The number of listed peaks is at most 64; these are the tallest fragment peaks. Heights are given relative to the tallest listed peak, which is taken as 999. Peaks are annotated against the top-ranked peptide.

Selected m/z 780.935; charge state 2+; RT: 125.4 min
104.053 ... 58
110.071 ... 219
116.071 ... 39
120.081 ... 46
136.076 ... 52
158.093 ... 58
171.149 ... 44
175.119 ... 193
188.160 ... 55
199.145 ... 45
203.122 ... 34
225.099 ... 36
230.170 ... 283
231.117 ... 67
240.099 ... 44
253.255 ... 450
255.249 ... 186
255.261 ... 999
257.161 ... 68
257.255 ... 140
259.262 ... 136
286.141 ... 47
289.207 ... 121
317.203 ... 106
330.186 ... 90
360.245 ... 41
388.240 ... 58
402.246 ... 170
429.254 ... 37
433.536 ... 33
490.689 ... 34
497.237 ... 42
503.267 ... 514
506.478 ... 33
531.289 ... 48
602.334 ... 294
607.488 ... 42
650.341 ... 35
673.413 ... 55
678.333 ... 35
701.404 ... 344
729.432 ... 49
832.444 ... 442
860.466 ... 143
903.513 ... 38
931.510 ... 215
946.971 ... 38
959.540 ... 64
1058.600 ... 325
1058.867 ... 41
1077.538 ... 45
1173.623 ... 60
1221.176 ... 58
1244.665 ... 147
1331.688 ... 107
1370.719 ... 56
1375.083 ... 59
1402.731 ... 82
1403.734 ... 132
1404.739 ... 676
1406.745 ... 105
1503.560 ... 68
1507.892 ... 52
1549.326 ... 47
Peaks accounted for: 175.119 (y1 +R), 402.246 (y3 +QV), 531.289 (y4 +E), 729.432 (y6 +VV), 860.466 (y7 +M), 959.540 (y8 +V), 1058.600 (y9 +V), 1173.623 (y10 +D), 1244.665 (y11 +A), 317.203 (b1 +(tmt)-S), 388.240 (b2 +A), 503.267 (b3 +D), 602.334 (b4 +V), 701.404 (b5 +V), 832.444 (b6 +M), 931.510 (b7 +V), 158.093 (y1-NH3), 257.161 (y2-NH3), 289.207 (a1), 360.245 (a2), 673.413 (a5), 903.513 (a7), 171.149 (internal VV-CO), 199.145 (internal VV), 203.122 (internal VM-CO), 231.117 (internal VM), 286.141 (internal ADV), 330.186 (internal VVM), 429.254 (internal VVMV), 104.053 (imm(M)), 230.170 (tag ion)
Peptide call: (tmt)-SADVVMVVEQVR
Probability: 99%
Modified residues: a TMT 6/10/11-plex tag on the N-terminus; Elemental formula: C64[13C]4H118N17[15N]O21S; Calculated monoisotopic mass: 1559.8544 Da; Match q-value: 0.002; From protein: VWFD domain-containing protein (MGAL_10B075027, A0A8B6DL53); Observed mass: 1559.855 Da; Stretches of unproven order: Q10-V11

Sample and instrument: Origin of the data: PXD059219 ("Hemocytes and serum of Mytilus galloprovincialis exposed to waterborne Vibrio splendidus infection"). Sampled organism(s): Mytilus galloprovincialis. Proteins were cut into peptides with trypsin. Run on LTQ Orbitrap Elite.